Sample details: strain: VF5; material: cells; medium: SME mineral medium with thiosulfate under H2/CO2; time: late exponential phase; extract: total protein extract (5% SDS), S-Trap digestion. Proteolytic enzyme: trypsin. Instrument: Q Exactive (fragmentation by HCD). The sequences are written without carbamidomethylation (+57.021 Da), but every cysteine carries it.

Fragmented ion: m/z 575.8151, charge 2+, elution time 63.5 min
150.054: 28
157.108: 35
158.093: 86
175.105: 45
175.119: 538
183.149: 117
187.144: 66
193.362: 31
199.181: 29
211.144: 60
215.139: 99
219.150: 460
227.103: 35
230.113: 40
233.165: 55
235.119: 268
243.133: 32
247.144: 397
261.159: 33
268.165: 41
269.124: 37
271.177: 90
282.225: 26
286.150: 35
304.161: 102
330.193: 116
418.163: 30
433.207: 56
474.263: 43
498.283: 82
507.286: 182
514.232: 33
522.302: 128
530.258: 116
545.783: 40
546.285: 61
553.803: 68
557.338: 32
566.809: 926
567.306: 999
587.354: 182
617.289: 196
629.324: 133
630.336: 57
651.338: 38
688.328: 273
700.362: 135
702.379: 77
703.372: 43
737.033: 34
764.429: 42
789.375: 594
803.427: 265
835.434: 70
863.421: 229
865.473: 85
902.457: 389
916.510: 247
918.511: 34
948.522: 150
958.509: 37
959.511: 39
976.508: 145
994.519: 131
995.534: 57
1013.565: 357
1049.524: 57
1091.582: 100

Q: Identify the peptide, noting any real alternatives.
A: RETLEAYIR
Certainty: very strong, 99%

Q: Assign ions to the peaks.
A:
* 157.108 = y1-H2O
* 158.093 = y1-NH3
* 175.119 = y1
* 269.124 = b2-NH3
* 271.177 = y2-NH3
* 286.150 = b2
* 522.302 = y4
* 566.809 = prec-H2O++
* 567.306 = prec-H2O++ iso1
* 629.324 = b5
* 700.362 = b6
* 764.429 = y6
* 835.434 = a7
* 863.421 = b7
* 865.473 = y7
* 976.508 = b8
* 994.519 = y8
Further peaks fit a co-eluting peptide: VFITASPEER (2+, m/z 574.80): b2 247.144, y2 304.161, y3 433.207, y4 530.258, y5 617.289, y6 688.328, y7 789.375, y8 902.457, y9 1049.524